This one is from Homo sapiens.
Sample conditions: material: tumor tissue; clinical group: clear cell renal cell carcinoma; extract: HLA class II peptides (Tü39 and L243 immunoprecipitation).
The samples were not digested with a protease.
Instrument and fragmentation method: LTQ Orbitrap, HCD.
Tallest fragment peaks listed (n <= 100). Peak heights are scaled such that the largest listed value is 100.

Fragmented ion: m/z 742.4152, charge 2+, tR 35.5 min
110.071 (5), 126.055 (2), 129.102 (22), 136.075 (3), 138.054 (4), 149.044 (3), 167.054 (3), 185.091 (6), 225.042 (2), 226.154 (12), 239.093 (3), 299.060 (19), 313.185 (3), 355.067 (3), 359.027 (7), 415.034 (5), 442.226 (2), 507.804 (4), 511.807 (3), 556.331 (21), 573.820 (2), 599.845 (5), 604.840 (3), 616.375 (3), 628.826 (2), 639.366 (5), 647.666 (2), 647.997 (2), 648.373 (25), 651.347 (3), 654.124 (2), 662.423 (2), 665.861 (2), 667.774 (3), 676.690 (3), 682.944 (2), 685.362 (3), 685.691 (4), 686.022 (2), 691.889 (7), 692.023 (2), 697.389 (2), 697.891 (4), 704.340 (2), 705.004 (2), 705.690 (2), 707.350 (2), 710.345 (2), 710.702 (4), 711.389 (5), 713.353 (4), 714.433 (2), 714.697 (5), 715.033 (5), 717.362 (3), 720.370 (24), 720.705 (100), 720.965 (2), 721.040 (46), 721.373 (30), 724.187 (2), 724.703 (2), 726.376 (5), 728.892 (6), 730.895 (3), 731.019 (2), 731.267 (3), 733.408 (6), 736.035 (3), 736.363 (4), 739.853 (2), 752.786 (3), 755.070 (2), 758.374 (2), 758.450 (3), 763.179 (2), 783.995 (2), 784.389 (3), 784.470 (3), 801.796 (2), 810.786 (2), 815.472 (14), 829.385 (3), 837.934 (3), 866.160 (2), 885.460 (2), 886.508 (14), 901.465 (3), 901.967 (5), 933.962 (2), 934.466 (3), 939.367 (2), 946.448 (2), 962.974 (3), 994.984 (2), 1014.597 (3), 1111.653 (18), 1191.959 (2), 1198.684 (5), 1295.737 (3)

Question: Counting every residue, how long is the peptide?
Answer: Residues: 16.

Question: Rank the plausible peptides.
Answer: TSPSPKAGAATGRIVA
How sure: 99%

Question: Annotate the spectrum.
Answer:
ion	m/z
y14^2	648.373
y12^2	556.331
y12	1111.653
y10	886.508
y9	815.472
y15^2	691.889
p-H2O^2	733.408
y14-H2O^2	639.366
y13	1198.684
y13^2	599.845
b8	726.376
b15^2	697.891
y11^2	507.804
b7-H2O	651.347
y11	1014.597
y14	1295.737
y6	616.375
y8	758.450
internal SPK	313.185

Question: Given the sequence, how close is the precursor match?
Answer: A theoretical m/z of 742.4150 puts the error at +0.3 ppm.

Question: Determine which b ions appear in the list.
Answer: b8 and b15.

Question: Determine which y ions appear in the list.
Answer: y6, y8, y9, y10, y11, y12, y13, y14 and y15.